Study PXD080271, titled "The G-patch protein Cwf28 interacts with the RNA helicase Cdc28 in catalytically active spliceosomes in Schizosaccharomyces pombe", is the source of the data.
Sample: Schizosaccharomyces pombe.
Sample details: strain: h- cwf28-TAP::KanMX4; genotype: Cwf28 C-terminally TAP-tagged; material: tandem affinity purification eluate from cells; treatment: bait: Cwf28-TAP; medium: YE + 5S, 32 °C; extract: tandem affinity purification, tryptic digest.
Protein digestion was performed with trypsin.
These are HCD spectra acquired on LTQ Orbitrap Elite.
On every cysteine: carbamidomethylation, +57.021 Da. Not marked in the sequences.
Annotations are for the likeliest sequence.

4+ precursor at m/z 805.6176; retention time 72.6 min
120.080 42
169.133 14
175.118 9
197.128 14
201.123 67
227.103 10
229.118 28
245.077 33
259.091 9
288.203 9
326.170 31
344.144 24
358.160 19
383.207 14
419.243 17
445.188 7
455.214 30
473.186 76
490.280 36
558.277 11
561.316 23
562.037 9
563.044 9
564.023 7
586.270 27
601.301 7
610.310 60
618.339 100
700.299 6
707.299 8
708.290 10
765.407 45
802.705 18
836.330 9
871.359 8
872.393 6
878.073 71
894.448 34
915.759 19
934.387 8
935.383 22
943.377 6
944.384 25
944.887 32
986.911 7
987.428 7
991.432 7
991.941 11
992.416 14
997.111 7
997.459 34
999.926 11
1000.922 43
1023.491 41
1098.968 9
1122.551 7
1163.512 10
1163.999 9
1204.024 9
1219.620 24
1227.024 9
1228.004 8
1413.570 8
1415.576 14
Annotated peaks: 175.12 y1, 288.20 y2, 419.24 y3, 490.28 y4, 561.32 y5, 618.34 y6, 765.41 y7, 383.21 y7 2+, 894.45 y8, 1023.49 y9, 1122.55 y10, 1219.62 y11, 610.31 y11 2+, 229.12 b2, 344.14 b3, 473.19 b4, 586.27 b5, 944.38 b16 2+, 1000.92 b17 2+, 1163.51 b20 2+, 992.42 b17-NH3 2+, 201.12 a2, 558.28 a5, 169.13 internal PV-CO, 197.13 internal PV, 227.10 internal PE, 245.08 internal DE, 259.09 internal EE, 326.17 internal PVE, 358.16 internal IDE, 455.21 internal DELP, 120.08 imm(F), 944.89 b16 2+ isotope
Proposed peptide: DIDELPEPSNMKDYSEIPVEEFGAAMLR with an aluminium ion in place of three protons (+23.958 Da) (unlocalised)
Chance of being right: 0.90